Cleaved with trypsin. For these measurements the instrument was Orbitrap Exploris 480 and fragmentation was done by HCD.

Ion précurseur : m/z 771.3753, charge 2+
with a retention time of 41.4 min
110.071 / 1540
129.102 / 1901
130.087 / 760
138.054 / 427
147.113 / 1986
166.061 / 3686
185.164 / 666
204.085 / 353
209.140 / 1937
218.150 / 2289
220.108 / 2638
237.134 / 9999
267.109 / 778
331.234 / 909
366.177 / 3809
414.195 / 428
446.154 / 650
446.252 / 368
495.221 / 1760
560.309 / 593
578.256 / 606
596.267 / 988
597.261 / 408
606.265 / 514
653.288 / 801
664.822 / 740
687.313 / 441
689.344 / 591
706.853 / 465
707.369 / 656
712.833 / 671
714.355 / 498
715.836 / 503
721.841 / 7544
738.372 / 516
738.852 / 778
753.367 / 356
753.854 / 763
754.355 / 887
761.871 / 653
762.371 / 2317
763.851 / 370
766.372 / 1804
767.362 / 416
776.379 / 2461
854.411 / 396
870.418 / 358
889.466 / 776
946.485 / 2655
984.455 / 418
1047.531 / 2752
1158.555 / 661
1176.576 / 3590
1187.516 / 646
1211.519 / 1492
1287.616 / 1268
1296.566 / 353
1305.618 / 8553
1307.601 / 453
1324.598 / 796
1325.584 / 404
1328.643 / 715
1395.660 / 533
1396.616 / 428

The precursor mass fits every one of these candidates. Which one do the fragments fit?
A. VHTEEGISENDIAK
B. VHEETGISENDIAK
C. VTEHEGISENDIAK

B
A count of matched b and y ions gives 19 for A, 21 for B and 17 for C.

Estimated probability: 99%
Fragment annotation:
147.113  y1
218.150  y2
331.234  y3
560.309  y5
689.344  y6
776.379  y7
889.466  y8
946.485  y9
1047.531  y10
1176.576  y11
1305.618  y12
721.841  y13 2+
237.134  b2
366.177  b3
495.221  b4
596.267  b5
653.288  b6
766.372  b7
1211.519  b11
606.265  b11 2+
1324.598  b12
129.102  y1-H2O
130.087  y1-NH3
1158.555  y11-H2O
1287.616  y12-H2O
712.833  y13-H2O 2+
578.256  b5-H2O
597.261  b11-H2O 2+
209.140  a2
762.371  p-H2O 2+
267.109  HE internal
446.154  SEND internal
110.071  immonium H